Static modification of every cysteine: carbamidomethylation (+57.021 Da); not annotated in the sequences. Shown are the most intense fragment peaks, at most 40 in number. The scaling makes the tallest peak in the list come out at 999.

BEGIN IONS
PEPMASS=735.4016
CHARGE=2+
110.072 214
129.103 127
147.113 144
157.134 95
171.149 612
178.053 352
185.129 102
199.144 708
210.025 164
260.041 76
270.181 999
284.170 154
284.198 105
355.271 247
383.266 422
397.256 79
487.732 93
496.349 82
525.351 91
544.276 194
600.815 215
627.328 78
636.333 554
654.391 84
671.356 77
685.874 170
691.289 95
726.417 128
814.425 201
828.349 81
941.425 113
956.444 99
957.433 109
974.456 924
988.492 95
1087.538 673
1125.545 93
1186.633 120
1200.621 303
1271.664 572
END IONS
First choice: VVALICCEKLHK
Probability: 99%
Molecular formula: C64H112N18O17S2
Monoisotopic mass: 1468.7894 Da
Mass error: -0.5 ppm
Intensity explained: 87%
Backbone bonds with an ion: 11 of 11
Species: Homo sapiens
Fragment ions:
110.072  imm(H)
129.103  y1-H2O
147.113  y1
157.134  internal-AL-CO
171.149  a2
185.129  internal-AL
199.144  b2
270.181  b3
284.170  y2
284.198  internal-VAL
355.271  a4
383.266  b4
397.256  y3
487.732  y7²⁺
496.349  b5
525.351  y4
544.276  y8²⁺
600.815  y9²⁺
627.328  y10-H2O²⁺
636.333  y10²⁺
654.391  y5
685.874  y11²⁺
814.425  y6
956.444  y7-H2O
957.433  y7-NH3
974.456  y7
1087.538  y8
1186.633  b10
1200.621  y9
1271.664  y10

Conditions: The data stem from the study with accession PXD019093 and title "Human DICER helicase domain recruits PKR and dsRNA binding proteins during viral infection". The material is from Homo sapiens. The sample: material: cell lysate; treatment: Semliki forest virus infection; extract: anti-HA immunoprecipitation. Source instrument: Q Exactive.